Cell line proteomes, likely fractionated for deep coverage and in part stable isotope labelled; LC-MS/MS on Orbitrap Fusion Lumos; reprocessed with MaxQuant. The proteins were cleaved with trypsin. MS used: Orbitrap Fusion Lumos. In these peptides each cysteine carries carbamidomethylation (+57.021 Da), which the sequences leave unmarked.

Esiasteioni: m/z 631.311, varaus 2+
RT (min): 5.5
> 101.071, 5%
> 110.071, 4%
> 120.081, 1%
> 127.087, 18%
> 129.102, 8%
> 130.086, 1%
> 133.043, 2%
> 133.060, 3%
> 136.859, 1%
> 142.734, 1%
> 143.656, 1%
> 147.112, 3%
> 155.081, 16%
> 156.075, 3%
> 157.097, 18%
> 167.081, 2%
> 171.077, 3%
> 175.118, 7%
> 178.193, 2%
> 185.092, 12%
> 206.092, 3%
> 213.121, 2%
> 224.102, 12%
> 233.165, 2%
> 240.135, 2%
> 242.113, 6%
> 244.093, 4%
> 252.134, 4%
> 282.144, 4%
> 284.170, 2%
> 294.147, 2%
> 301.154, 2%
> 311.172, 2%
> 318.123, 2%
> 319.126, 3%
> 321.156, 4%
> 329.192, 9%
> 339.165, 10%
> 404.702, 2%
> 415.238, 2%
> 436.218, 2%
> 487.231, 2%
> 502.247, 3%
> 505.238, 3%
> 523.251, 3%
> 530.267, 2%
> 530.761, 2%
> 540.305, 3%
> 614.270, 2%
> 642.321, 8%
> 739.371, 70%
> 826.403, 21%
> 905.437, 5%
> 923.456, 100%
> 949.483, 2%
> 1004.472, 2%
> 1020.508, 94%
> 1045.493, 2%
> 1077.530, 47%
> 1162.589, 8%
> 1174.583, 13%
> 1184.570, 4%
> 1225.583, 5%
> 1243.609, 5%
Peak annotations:
175.118 → y1 +R
329.192 → y3 +GP
642.321 → y6 +PSE
739.371 → y7 +P
826.403 → y8 +S
923.456 → y9 +P
1020.508 → y10 +P
1077.530 → y11 +G
1174.583 → y12 +P
185.092 → b2 +SP
242.113 → b3 +G
339.165 → b4 +P
436.218 → b5 +P
523.251 → b6 +S
404.702 → y8-H2O++
502.247 → y10-NH3++
530.267 → y11-H2O++
530.761 → y11-NH3++
167.081 → b2-H2O
224.102 → b3-H2O
321.156 → b4-H2O
505.238 → b6-H2O
157.097 → a2
311.172 → a4
127.087 → internal PG-CO
155.081 → internal PG
252.134 → internal PGP
282.144 → internal PPS
Suggested sequence: SPGPPSPPSEGPR - secure
Chemical formula: C54H84N16O19; Share of listed intensity explained: 83%; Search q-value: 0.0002; Measured neutral mass: 1260.607 Da